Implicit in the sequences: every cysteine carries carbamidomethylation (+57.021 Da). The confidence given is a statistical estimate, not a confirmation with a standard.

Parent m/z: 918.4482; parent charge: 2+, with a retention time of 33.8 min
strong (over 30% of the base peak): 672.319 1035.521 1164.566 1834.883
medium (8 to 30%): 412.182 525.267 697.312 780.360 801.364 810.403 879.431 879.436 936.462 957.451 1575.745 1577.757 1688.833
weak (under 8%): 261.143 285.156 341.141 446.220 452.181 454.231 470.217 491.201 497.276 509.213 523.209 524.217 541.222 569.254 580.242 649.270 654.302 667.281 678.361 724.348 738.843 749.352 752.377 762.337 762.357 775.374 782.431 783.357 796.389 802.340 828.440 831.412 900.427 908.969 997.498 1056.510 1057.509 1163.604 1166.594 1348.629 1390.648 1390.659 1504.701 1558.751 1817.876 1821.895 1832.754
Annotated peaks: 261.14: y2, 412.18: int PEGGA, 446.22: y5, 491.20: b6-H2O, 509.21: b6, 525.27: int PEGGAI, 580.24: b7, 649.27: b8-H2O, 654.30: y7-H2O, 667.28: b8, 672.32: y7, 724.35: b16++, 762.36: b9-H2O, 780.36: b9, 783.36: y8-H2O, 801.36: y8, 879.43: b10, 900.43: y9, 936.46: b11, 957.45: y10, 1035.52: b12, 1056.51: y11, 1057.51: y11 isotope, 1164.57: b13, 1390.66: b15, 1504.70: b17, 1575.75: b18, 1688.83: b19
Proposed peptides:
- AHGAGDASLVGVEPEGGAIE (90%)
Modified residues: none; Calculated mass: 1834.8697 Da; Mass error: +6.6 ppm; Bonds covered: 13 of 19; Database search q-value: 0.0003; Organism: Caulobacter vibrioides; Precursor neutral mass: 1834.882 Da; Termini: one end was not made by the enzyme

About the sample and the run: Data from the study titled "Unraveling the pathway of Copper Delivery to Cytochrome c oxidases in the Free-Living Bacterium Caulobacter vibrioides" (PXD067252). Derived from Caulobacter vibrioides NA1000. Conditions of this sample: strain: NA1000; material: whole cells. Proteins were cut into peptides with trypsin. The mass spectrometer used for acquisition was timsTOF Pro.